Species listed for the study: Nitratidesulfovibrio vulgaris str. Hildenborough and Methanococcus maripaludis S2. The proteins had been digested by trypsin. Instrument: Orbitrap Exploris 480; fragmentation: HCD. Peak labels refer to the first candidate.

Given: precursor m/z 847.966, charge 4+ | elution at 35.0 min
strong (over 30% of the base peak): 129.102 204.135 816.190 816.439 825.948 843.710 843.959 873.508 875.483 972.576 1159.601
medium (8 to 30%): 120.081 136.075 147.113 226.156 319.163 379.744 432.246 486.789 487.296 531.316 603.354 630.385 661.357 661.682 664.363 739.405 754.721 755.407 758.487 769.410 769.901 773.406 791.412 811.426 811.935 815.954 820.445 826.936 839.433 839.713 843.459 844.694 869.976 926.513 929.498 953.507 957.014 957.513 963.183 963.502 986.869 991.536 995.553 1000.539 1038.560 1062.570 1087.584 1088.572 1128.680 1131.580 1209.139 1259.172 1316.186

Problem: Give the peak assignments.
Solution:
- imm F, 120.081
- y1-H2O, 129.102
- imm Y, 136.075
- y1, 147.113
- y2, 204.135
- b2, 226.156
- y3, 319.163
- y7 2+, 379.744
- y4, 432.246
- y9 2+, 486.789
- y5, 531.316
- b5, 603.354
- y6, 630.385
- y7, 758.487
- b13 2+, 769.410
- b20 3+, 773.406
- y22 3+, 811.426
- y15-NH3 2+, 811.935
- y15 2+, 820.445
- b14 2+, 825.948
- parent-H2O 4+, 843.459
- parent-NH3 4+, 843.710
- parent-NH3 4+ iso1, 843.959
- y16 2+, 869.976
- y8, 873.508
- b15 2+, 875.483
- y17 2+, 926.513
- y25 3+, 929.498
- b25 3+, 953.507
- b16 2+, 957.014
- b16 2+ iso1, 957.513
- y26 3+, 963.183
- y9, 972.576
- b17-H2O 2+, 991.536
- b17 2+, 1000.539
- y19 2+, 1038.560
- b28 3+, 1062.570
- y29 3+, 1087.584
- y11, 1128.680
- b20 2+, 1159.601
- b21 2+, 1209.139
- b23 2+, 1316.186

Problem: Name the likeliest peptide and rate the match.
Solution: {"KPYLTPKENIESHLVYSFNGVVDKVVIDGK": "99%"}

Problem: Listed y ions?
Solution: y1, y2, y3, y4, y5, y6, y7, y8, y9, y11, y15, y16, y17, y19, y22, y25, y26 and y29.

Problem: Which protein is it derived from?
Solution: 5'-deoxyadenosine deaminase (dadD, Q6LX61, Methanococcus maripaludis), residues 364 to 393.

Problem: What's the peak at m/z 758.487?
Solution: The annotation at m/z 758.487 is y7, which stands for the last 7 residues (KVVIDGK), charge 1+.

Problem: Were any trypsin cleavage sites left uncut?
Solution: Yes: after K7 and K24 (2 in all).